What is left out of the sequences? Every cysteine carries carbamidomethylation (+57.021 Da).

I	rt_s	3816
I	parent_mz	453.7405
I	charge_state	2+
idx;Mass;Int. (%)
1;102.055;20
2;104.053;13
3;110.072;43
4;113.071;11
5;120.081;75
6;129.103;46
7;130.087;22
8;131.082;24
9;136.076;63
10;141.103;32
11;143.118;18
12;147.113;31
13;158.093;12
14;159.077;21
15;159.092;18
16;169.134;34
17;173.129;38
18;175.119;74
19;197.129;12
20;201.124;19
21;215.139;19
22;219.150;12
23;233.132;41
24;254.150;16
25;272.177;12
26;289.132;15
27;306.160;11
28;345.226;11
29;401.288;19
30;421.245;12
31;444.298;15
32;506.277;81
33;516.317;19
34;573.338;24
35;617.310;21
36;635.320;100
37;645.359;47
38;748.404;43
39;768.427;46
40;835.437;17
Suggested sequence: ASLESIMR
Probability correct: 99%
PTMs: none
Elemental formula: C37H67N11O13S
Precursor mass error: +2.6 ppm
Matched intensity: 39%
Labelled peaks: imm E at 102.055; imm M at 104.053; a2+ at 131.082; y1-NH3+ at 158.093; b2+ at 159.077; y1+ at 175.119; b3-H2O+ at 254.150; y2-NH3+ at 289.132; y2+ at 306.160; y4+ at 506.277; y5-H2O+ at 617.310; y5+ at 635.320; y6+ at 748.404; y7+ at 835.437

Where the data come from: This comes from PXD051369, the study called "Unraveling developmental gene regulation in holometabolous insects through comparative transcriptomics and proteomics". Sample origin: Bombyx mori. Experimental condition: material: whole animal; time: pupa, day 3 post-pupation; stage: pupa. Peptides were generated by digestion with trypsin. Fragment spectra were generated by HCD and measured on Orbitrap Exploris 480.